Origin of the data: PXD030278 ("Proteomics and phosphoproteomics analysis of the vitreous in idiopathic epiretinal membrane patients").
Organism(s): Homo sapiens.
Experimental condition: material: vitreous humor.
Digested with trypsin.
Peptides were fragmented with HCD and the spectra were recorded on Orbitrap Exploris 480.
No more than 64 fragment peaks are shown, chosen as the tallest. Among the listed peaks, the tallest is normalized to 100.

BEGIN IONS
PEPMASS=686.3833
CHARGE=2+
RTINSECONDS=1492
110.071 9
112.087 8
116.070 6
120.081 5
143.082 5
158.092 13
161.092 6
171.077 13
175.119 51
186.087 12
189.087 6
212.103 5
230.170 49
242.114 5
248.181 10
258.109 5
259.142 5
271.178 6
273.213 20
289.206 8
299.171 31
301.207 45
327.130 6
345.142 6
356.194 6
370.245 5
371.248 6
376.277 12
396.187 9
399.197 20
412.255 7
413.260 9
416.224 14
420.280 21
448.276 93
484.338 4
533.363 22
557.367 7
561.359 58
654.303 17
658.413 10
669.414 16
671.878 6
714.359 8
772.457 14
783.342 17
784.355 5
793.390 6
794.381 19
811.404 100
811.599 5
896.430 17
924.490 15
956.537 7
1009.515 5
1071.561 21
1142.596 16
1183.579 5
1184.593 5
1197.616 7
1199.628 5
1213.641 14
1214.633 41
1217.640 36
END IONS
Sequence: (tmt)-AFIPGGPSPGSR (prob. 0.99)
Mods: a TMT 6/10/11-plex tag on the N-terminus; Monoisotopic mass: 1370.7509 Da; Explained intensity: 61%; Backbone bonds with an ion: 7 of 11; From protein: Putative phospholipase B-like 2 (PLBD2, Q8NHP8); Residues: 385-396; Species: Homo sapiens; Stretches of unproven order: P7-S8, P9-S11
Annotation:
y1: 175.119
y4: 416.224
y8: 714.359
y9: 811.404
y10: 924.490
y11: 1071.561
b1: 301.207
b2: 448.276
b3: 561.359
b4: 658.413
b6: 772.457
b8: 956.537
y1-NH3: 158.092
y4-NH3: 399.197
y9-H2O: 793.390
y9-NH3: 794.381
a1: 273.213
a2: 420.280
a3: 533.363
internal PGG: 212.103
internal GPS: 242.114
internal PGGPS: 396.187
immonium R-NH3: 112.087
immonium F: 120.081
cleaved tag: 230.170